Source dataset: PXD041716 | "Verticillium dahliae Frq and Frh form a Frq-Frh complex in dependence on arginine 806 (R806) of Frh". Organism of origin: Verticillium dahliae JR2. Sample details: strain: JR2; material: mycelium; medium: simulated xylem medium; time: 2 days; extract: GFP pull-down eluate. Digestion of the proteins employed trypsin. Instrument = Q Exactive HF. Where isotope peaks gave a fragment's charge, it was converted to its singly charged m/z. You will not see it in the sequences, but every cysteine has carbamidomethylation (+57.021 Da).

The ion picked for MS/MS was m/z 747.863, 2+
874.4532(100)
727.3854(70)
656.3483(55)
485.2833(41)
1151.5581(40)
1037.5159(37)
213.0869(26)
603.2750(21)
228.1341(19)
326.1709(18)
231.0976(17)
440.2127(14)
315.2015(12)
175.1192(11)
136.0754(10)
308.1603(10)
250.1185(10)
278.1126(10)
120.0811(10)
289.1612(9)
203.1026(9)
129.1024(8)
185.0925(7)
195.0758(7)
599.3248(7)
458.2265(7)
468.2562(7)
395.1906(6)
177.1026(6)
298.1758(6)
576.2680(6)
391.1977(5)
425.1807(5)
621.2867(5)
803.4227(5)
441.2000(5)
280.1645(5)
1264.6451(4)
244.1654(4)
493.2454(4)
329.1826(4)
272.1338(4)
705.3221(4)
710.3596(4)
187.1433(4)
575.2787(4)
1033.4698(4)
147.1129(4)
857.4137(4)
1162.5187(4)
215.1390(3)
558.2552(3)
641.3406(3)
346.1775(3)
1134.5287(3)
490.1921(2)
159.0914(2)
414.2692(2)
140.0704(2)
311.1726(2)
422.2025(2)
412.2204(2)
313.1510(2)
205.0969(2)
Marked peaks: 120.08 = Imm-F; 136.08 = Imm-Y; 175.12 = y1; 187.14 = internal TI-CO; 203.10 = a2; 213.09 = b2-H2O; 215.14 = internal TI; 228.13 = internal IN; 231.10 = b2; 250.12 = internal NY-CO; 272.13 = y2-NH3; 278.11 = internal NY; 289.16 = y2; 311.17 = internal NPV; 326.17 = b3-H2O; 329.18 = internal TIN; 391.20 = internal INY; 425.18 = internal NYF; 440.21 = b4-H2O; 441.20 = b4-NH3; 458.23 = b4; 468.26 = y4-NH3; 485.28 = y4; 599.32 = y5; 603.28 = b5-H2O; 621.29 = b5; 656.35 = y6; 710.36 = y7-NH3; 727.39 = y7; 874.45 = y8; 1037.52 = y9; 1134.53 = y10-NH3; 1151.56 = y10; 1264.65 = y11
Putative IDs:
1) ETINYFAGNPVNR	fairly high
Theoretical neutral mass: 1493.7263 Da; Share of listed intensity explained: 82%; Measured neutral mass: 1493.711 Da